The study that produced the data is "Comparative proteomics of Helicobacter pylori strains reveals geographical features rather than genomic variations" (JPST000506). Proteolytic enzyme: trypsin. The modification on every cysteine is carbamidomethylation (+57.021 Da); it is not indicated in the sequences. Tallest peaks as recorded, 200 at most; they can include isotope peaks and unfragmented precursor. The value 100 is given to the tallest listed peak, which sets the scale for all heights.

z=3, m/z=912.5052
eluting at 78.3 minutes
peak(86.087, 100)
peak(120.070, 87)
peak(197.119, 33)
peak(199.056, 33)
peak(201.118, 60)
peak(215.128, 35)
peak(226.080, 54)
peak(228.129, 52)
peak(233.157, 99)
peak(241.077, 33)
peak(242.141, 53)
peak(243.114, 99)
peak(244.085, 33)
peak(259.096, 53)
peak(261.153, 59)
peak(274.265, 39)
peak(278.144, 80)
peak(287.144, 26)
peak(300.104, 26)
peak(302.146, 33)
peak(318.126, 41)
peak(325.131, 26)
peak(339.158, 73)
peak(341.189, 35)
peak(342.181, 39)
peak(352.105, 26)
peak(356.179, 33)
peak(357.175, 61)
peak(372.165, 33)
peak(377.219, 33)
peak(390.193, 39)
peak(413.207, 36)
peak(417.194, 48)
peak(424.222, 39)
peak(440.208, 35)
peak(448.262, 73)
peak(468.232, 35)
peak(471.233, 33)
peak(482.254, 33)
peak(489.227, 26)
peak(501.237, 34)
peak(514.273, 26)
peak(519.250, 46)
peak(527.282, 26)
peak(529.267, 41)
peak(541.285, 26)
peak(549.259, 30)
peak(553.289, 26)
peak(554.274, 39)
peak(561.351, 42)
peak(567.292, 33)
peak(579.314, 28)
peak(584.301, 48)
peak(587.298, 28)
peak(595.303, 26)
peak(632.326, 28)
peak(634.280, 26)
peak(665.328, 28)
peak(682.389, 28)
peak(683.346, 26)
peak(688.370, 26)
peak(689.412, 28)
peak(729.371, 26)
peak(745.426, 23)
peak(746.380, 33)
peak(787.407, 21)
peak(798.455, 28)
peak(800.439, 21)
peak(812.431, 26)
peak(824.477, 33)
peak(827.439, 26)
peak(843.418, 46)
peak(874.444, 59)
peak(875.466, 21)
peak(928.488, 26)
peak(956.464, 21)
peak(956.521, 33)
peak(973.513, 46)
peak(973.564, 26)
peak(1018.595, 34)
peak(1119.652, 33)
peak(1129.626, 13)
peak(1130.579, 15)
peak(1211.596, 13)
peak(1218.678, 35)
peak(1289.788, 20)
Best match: FLEELNQVVSSISAVTTDLQLAVMK, probability 99%
Formula: C121H203N29O40S; Matched intensity: 30%; Backbone bonds with an ion: 16 of 24; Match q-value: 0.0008; From protein: Sensor histidine kinase CheAY (cheAY, O25153); Position in protein: 304-328; Taxon: Helicobacter pylori; Observed mass: 2734.494 Da; Order not fixed by the main ion series: F1-L2, V9-S11, I12-A14, T17-L19, M24-K25
Assigned peaks: 233.157 a2; 261.153 b2; 278.144 y2; 342.181 int. NQV; 357.175 int. ELN; 377.219 y3; 390.193 b3; 448.262 y4; 501.237 b4-H2O; 519.250 b4; 561.351 y5; 632.326 b5; 689.412 y6; 729.371 b6-NH3; 745.426 y14^2; 746.380 b6; 874.444 b7; 956.464 b8-NH3; 973.513 b8; 1018.595 y9; 1119.652 y10; 1218.678 y11